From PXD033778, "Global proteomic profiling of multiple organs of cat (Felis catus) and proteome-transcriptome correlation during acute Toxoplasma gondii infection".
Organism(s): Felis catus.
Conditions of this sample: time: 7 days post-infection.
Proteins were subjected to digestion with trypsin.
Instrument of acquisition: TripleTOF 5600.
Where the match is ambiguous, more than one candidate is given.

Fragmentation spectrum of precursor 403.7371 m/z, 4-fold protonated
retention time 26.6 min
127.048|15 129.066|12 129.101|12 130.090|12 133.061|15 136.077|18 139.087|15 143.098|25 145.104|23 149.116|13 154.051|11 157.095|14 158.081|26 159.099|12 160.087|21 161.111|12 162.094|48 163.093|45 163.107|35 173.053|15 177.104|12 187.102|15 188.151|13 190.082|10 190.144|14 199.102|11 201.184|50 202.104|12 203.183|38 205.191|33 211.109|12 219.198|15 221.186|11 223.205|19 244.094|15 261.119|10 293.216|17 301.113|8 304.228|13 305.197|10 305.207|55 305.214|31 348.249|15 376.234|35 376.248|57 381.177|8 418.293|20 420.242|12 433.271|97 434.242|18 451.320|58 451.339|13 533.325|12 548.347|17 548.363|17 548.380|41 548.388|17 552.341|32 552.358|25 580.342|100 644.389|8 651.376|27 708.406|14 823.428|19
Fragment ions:
- 451.320: y1
- 548.363: y2
- 376.248: b1
- 433.271: b2
- 580.342: b3
- 651.376: b4
- 708.406: b5
- 823.428: b6
- 348.249: a1
- 552.341: a3
- 244.094: AGD internal
- 301.113: GDQ internal
- 305.214: whole tag
Interpretation: [iTRAQ8plex]-AGFAGDQIPK[iTRAQ8plex]
Estimated probability: 99%
Mods: an iTRAQ 8-plex tag on the N-terminus and an iTRAQ 8-plex tag on K10 | Chemical formula: C59[13C]14H118N18[15N]2O20 | Theoretical neutral mass: 1610.9242 Da | Error: -3.0 ppm | Intensity explained: 33% | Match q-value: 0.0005 | Neutral mass: 1610.919 Da | Stretches of unproven order: Q7-I8